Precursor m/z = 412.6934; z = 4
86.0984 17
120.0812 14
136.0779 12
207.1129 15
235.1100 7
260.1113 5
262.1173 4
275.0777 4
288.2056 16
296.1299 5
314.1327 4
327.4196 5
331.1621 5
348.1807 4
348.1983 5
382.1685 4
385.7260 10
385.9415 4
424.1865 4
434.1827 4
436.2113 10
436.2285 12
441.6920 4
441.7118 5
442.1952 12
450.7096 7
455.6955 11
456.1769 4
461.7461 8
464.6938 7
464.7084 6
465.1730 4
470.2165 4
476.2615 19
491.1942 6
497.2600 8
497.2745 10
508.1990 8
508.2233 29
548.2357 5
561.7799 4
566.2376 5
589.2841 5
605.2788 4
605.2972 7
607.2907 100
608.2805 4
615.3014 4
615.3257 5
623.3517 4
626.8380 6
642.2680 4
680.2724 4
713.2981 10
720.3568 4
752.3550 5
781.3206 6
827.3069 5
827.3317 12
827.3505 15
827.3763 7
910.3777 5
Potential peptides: {"FNAHGDANTIVC(+57.02)NSK": 0.99}
Elemental formula: C68H106N22O24S
Monoisotopic mass: 1646.7471 Da
Mass error: -1.6 ppm
Neutral mass: 1646.744 Da
Fragment assignments:
86.0984 17 immonium L/I
120.0812 14 immonium F
136.0779 12 none
207.1129 15 none
235.1100 7 none
260.1113 5 none
262.1173 4 b(2)
275.0777 4 none
288.2056 16 none
296.1299 5 none
314.1327 4 none
327.4196 5 none
331.1621 5 y(3)-NH3
348.1807 4 none
348.1983 5 none
382.1685 4 none
385.7260 10 none
385.9415 4 none
424.1865 4 none
434.1827 4 none
436.2113 10 none
436.2285 12 none
441.6920 4 none
441.7118 5 none
442.1952 12 none
450.7096 7 none
455.6955 11 b(9)-H2O^2
456.1769 4 b(9)-NH3^2
461.7461 8 none
464.6938 7 b(9)^2
464.7084 6 none
465.1730 4 none
470.2165 4 b(4)
476.2615 19 none
491.1942 6 y(4)-NH3
497.2600 8 none
497.2745 10 none
508.1990 8 none
508.2233 29 y(4)
548.2357 5 none
561.7799 4 b(11)-H2O^2
566.2376 5 none
589.2841 5 y(5)-H2O
605.2788 4 none
605.2972 7 none
607.2907 100 y(5)
608.2805 4 none
615.3014 4 none
615.3257 5 none
623.3517 4 none
626.8380 6 none
642.2680 4 b(6)
680.2724 4 none
713.2981 10 b(7)
720.3568 4 y(6)
752.3550 5 none
781.3206 6 none
827.3069 5 none
827.3317 12 none
827.3505 15 b(8)
827.3763 7 none
910.3777 5 b(9)-H2O

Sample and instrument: The sample was prepared from Homo sapiens. Sample details: strain: TIG-120; material: dermal fibroblast cells. Cleavage enzyme: trypsin. Instrument for these spectra: TripleTOF 5600.